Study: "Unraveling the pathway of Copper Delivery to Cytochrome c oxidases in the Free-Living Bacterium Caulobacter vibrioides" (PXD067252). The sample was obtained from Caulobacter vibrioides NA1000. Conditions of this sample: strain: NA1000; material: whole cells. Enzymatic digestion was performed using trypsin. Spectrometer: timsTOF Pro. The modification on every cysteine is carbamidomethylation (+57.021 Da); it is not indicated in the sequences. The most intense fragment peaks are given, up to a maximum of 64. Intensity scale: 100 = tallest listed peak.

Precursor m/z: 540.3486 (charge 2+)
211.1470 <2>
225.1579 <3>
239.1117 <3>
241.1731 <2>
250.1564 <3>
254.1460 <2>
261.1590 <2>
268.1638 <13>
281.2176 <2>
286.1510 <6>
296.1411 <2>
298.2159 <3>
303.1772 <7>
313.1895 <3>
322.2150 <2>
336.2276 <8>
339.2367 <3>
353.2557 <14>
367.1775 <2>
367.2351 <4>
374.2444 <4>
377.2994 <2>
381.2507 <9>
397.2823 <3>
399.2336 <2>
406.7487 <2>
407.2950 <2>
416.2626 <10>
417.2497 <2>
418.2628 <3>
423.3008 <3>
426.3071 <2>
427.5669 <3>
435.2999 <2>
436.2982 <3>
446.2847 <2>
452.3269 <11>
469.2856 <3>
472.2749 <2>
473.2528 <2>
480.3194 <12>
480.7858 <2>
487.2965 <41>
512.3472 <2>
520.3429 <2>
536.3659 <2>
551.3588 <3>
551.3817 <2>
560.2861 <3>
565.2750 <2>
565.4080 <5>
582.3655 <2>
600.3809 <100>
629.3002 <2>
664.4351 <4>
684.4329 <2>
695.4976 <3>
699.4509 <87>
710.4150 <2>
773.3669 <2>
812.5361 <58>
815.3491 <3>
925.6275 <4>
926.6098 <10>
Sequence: GPLLVIALAGR 99%
Mods: none; Theoretical neutral mass: 1078.6863 Da; Error: -3.3 ppm; Share of listed intensity explained: 73%; Bonds covered: 7 of 10; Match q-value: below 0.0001; Organism: Caulobacter vibrioides; Neutral mass: 1078.683 Da
Interpreted peaks: b3-H2O = 250.16, b3 = 268.16, y3-NH3 = 286.15, y3 = 303.18, int ALAG = 313.19, a4 = 353.26, b4 = 381.25, int LVIA = 397.28, y4-NH3 = 399.23, y4 = 416.26, b5 = 480.32, y5 = 487.30, y6 = 600.38, b7 = 664.44, y7 = 699.45, y8 = 812.54, y9 = 925.63